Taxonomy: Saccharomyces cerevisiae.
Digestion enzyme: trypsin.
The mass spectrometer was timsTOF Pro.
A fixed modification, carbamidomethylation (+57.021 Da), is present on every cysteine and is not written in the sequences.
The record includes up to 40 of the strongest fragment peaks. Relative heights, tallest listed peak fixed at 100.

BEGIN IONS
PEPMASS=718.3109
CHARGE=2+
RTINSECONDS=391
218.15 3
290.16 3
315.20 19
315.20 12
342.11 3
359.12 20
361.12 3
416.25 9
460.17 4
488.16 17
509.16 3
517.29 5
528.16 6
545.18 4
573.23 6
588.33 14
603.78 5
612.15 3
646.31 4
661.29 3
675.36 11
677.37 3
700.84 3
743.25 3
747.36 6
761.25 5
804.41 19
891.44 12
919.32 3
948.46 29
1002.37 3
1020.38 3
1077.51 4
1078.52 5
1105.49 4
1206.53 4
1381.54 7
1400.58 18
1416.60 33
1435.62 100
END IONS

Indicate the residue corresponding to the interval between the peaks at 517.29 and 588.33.
Delta = 71.04; match: alanine (A) (residue mass 71.04).

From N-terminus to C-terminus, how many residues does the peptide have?
A total of 14 residues.

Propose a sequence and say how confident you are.
NDEEGSESATTPAK, 0.99

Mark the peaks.
ion	m/z
y2	218.15
y3	315.20
b3	359.12
y4	416.25
a4	460.17
b4	488.16
y5	517.29
b5-NH3	528.16
b5	545.18
y6	588.33
y12++	603.78
y13++	661.29
y7	675.36
b7-H2O	743.25
b7	761.25
y8	804.41
y9	891.44
b9	919.32
y10	948.46
b10-H2O	1002.37
b10	1020.38
y11	1077.51
y11 13C	1078.52
y12	1206.53
p	1435.62

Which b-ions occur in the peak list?
b3, b4, b5, b7, b9 and b10.

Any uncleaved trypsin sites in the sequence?
Count: 0.

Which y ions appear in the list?
y2, y3, y4, y5, y6, y7, y8, y9, y10, y11, y12 and y13.

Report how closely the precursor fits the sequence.
The error is -2.6 ppm relative to the theoretical m/z of 718.3128.